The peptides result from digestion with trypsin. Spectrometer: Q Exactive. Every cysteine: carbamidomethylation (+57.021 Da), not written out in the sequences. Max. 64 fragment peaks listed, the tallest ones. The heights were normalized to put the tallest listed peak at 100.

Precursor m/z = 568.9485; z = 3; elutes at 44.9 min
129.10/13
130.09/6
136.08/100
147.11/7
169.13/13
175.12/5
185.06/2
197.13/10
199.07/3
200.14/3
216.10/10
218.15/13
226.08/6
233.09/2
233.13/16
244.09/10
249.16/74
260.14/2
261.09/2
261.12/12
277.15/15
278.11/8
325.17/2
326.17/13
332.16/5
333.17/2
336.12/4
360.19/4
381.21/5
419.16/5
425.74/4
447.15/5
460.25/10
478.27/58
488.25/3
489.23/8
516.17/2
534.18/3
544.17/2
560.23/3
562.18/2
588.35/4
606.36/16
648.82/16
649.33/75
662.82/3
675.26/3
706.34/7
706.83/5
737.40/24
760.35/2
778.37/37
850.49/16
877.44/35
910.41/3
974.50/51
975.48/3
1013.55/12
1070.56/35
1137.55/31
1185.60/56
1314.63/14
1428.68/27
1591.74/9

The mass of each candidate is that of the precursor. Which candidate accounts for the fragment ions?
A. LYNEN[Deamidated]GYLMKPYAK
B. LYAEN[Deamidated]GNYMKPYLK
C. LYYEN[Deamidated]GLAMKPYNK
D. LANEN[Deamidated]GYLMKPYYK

A, peptide LYNEN[Deamidated]GYLMKPYAK. Matched b and y ions: 16 for A, 4 for B, 4 for C and 2 for D.

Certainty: 0.95
Peaks accounted for: 136.08 -> imm Y, 249.16 -> a2, 478.27 -> y4, 1185.60 -> y10, 1070.56 -> y9, 1428.68 -> y12, 737.40 -> y6, 606.36 -> y5, 850.49 -> y7, 648.82 -> y11-H2O++, 233.13 -> internal-PY-CO, 277.15 -> b2, 1314.63 -> y11, 129.10 -> y1-H2O, 218.15 -> y2, 1013.55 -> y8, 261.12 -> internal-PY, 244.09 -> internal-NE, 216.10 -> internal-NE-CO, 460.25 -> y4-H2O, 1591.74 -> y13, 278.11 -> internal-YN, 147.11 -> y1, 706.34 -> y12-NH3++, 226.08 -> internal-NE-H2O, 130.09 -> y1-NH3, 332.16 -> internal-PYA, 381.21 -> y3, 425.74 -> y7++, 336.12 -> internal-N[Deamidated]GY, 662.82 -> b11++, 675.26 -> b6-NH3, 200.14 -> y2-H2O, 260.14 -> internal-MK